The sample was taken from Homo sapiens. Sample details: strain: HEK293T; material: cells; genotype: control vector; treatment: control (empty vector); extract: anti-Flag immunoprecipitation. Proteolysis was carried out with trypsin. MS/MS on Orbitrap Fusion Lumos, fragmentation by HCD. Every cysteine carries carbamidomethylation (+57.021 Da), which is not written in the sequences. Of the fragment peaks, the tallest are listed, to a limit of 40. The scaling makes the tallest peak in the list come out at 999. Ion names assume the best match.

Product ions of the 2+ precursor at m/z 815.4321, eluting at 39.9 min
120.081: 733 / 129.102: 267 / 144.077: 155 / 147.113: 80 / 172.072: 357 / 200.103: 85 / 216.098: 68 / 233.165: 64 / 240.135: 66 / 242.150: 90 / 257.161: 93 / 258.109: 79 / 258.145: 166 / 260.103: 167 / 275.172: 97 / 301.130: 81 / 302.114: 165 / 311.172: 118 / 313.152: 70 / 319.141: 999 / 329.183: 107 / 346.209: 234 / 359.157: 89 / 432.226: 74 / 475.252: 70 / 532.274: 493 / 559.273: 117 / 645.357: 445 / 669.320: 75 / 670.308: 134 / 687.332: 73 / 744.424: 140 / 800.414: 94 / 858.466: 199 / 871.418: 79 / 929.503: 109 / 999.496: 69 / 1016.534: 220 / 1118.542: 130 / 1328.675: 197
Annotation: 129.102 = y1-18; 147.113 = y1; 242.150 = b2; 257.161 = y2-18; 258.109 = int. DAA; 258.145 = y2-17; 275.172 = y2; 329.183 = y3-17; 346.209 = y3; 359.157 = int. TDAA; 532.274 = y5; 559.273 = b5
Rank 1: QLTTDAARIGADAAQK (very likely)
Modified residues: none
Explained intensity: 27%
Protein match: Mediator of RNA polymerase II transcription subunit 8 (MED8, Q96G25)
Location: 123-138
Stretches of unproven order: Q1-L2, T3-D5, A6-A11, D12-A13